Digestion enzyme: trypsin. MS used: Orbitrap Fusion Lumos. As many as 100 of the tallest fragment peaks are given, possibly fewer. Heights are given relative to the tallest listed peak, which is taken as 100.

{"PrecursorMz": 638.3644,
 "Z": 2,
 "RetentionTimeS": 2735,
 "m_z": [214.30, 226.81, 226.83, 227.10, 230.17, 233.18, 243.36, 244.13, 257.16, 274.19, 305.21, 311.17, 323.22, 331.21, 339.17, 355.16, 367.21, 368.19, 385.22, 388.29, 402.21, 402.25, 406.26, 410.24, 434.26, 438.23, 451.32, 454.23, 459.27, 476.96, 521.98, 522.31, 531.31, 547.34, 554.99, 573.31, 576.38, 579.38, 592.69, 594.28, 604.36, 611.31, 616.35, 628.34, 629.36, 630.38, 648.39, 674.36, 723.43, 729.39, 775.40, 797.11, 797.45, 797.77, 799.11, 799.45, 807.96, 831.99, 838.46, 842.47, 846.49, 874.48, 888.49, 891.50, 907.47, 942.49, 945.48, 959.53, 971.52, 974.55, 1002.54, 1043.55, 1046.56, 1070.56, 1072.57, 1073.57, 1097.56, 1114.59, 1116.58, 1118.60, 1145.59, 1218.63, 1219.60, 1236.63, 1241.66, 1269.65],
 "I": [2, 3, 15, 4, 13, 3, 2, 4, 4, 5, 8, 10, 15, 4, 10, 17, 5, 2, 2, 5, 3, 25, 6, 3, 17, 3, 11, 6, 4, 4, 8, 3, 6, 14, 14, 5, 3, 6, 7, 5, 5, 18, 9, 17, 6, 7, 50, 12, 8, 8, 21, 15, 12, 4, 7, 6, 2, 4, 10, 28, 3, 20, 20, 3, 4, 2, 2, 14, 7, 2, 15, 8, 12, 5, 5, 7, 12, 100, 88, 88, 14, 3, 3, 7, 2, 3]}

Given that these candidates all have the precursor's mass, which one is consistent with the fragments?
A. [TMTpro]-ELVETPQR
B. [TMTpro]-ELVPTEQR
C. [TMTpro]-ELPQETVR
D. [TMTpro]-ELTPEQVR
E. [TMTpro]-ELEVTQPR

D, peptide [TMTpro]-ELTPEQVR. b and y ions matched to peaks: 4 for A, 4 for B, 6 for C, 10 for D and 4 for E.

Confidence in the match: firm, 99%
Peak annotations:
257.16 y2-NH3
274.19 y2
305.21 whole tag
355.16 internal-PEQ
385.22 y3-NH3
402.25 y3
406.26 a1
434.26 b1
454.23 internal-PEQV
547.34 b2
611.31 y5-NH3
628.34 y5
629.36 precursor-H2O++
630.38 b3-H2O
648.39 b3
729.39 y6
842.47 y7
846.49 a5
874.48 b5
974.55 a6
1002.54 b6